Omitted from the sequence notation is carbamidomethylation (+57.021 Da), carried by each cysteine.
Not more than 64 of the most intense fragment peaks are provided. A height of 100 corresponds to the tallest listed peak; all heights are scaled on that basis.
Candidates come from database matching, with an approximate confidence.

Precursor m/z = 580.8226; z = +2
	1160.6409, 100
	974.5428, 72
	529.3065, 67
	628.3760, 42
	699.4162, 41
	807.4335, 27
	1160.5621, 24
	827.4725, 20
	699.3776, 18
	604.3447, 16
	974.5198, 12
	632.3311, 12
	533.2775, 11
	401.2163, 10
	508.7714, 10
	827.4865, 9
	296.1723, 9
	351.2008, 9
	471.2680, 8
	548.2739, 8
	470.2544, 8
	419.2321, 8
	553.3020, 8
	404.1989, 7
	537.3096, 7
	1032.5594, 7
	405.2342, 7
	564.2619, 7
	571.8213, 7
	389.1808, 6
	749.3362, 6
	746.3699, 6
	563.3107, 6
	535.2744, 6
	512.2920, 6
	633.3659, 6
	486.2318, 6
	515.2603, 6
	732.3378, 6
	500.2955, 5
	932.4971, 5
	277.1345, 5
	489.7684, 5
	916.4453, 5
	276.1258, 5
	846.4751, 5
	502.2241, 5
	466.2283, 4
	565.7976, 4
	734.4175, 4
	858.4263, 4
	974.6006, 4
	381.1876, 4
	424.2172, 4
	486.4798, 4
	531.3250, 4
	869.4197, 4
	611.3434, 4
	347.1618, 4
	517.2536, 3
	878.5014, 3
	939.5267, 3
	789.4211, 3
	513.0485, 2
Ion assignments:
- y_4, 529.3065
- y_5, 628.3760
- y_6, 699.4162
- y_7, 827.4725
- y_8, 974.5428
- y_9²⁺, 537.3096
- b_5, 533.2775
- b_6, 632.3311
- b_8, 858.4263
- y_4-NH3, 512.2920
- y_5-NH3, 611.3434
- y_7-H2O²⁺, 405.2342
- b_5-H2O, 515.2603
- a_6, 604.3447
- parent-H2O²⁺, 571.8213
- parent, 1160.6409
First choice: SVFQAVPERK [near certain, 99%]
Mods: none; Elemental formula: C52H85N15O15; Monoisotopic mass: 1159.6350 Da; Mass error: -3.7 ppm; Share of listed intensity explained: 56%; Protein: Hypothetical lipoprotein (Fjoh_1435, A5FK08); Position in protein: 96-105; Taxon: Flavobacterium johnsoniae; Measured neutral mass: 1159.631 Da; Termini: one end was not made by the enzyme

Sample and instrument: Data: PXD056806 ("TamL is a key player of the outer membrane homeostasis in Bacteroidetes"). Sampled organism(s): Flavobacterium johnsoniae. Conditions of this sample: medium: CYE medium. enzyme=trypsin. Acquired on timsTOF Pro.